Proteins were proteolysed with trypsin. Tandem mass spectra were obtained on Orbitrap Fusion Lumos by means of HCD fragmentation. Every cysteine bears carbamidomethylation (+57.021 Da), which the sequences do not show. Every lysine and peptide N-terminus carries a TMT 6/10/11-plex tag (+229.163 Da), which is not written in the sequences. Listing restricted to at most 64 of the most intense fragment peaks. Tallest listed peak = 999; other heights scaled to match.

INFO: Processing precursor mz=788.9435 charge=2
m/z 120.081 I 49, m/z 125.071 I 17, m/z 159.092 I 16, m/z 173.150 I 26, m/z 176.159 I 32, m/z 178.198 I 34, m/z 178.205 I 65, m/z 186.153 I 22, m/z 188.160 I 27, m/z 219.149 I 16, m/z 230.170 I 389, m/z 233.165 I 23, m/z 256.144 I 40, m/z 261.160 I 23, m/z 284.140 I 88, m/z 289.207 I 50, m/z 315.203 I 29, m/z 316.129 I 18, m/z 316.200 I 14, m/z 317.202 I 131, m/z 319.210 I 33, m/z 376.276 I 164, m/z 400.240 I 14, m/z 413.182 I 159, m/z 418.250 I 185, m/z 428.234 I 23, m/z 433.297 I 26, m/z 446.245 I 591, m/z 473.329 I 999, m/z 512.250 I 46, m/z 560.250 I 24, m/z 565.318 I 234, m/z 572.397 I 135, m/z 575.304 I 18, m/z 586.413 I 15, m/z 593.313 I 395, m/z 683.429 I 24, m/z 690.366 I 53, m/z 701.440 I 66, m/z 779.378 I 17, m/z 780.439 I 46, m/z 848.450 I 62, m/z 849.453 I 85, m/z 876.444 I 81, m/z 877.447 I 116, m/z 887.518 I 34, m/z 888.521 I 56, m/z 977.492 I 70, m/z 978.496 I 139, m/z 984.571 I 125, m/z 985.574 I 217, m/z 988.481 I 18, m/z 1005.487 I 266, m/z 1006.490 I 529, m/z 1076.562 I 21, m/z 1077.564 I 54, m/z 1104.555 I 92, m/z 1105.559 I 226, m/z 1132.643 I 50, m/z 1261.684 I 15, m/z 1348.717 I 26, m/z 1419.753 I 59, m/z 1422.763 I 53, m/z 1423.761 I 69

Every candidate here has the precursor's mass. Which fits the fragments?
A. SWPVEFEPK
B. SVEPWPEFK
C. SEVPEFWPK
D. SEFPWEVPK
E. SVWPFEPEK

D, namely SEFPWEVPK.

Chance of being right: 99%
Interpreted peaks: imm F (120.08), imm W (159.09), cleaved tag (230.17), PW-CO internal (256.14), PW internal (284.14), a1 (289.21), WE internal (316.13), b1 (317.20), y1 (376.28), PWE internal (413.18), a2 (418.25), b2-H2O (428.23), b2 (446.25), y2 (473.33), PWEV internal (512.25), EFPW internal (560.25), a3 (565.32), y3 (572.40), b3-H2O (575.30), b3 (593.31), y4-H2O (683.43), b4 (690.37), y4 (701.44), a5 (848.45), b5 (876.44), y5 (887.52), a6 (977.49), y6 (984.57), b6 (1005.49), a7 (1076.56), b7 (1104.56)